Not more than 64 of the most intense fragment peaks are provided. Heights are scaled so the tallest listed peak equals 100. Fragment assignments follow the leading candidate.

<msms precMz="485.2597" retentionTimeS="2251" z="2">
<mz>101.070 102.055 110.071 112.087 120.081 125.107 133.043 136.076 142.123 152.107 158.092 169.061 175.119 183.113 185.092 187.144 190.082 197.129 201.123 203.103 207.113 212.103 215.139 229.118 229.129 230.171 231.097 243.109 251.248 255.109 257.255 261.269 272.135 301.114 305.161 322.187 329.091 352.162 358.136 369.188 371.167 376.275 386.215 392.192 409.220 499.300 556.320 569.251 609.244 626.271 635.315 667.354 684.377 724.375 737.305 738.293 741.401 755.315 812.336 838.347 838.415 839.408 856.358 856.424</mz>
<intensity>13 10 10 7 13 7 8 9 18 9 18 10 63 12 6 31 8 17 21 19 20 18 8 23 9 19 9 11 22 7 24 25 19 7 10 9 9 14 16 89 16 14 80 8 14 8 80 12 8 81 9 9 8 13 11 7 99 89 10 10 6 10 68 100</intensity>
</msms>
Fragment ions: 101.070 -> Q immonium | 112.087 -> R-NH3 immonium | 158.092 -> y1-NH3 | 175.119 -> y1 | 201.123 -> a2 | 212.103 -> int PN | 229.118 -> b2 | 243.109 -> int GQG | 272.135 -> y2-NH3 | 301.114 -> int DGQ | 358.136 -> int DGQG | 369.188 -> y3-NH3 | 386.215 -> y3 | 499.300 -> y4 | 556.320 -> y5 | 667.354 -> y6-NH3 | 684.377 -> y6 | 724.375 -> y7-NH3 | 741.401 -> y7 | 838.415 -> y8-H2O | 839.408 -> y8-NH3 | 856.424 -> y8
Peptide candidates:
- IDGQGLPNR, probability 99%
Mods: none
Calculated mass: 968.5039 Da
Matched intensity: 50%
Cleavages seen: 7 of 8
Protein match: Heparan sulfate proteoglycan 2 (Perlecan) (MGAL_10B011369, A0A8B6D4G6)
Position in protein: 511-519
Species: Mytilus galloprovincialis
Order taken from the database: P7-N8

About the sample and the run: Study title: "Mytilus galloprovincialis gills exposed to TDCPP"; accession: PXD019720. This one is from Mytilus galloprovincialis. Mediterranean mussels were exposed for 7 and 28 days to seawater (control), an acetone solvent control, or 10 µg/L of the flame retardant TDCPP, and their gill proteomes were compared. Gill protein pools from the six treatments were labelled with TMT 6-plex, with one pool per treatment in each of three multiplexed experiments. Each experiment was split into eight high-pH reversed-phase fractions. The sample: run type: fraction series; material: gills; mixed conditions: control, solvent control (acetone) and TDCPP 10 µg/L at 7 and 28 days; extract: high pH reversed-phase peptide fraction; fraction: fraction 1. For digestion, trypsin was used. Recorded on LTQ Orbitrap Elite.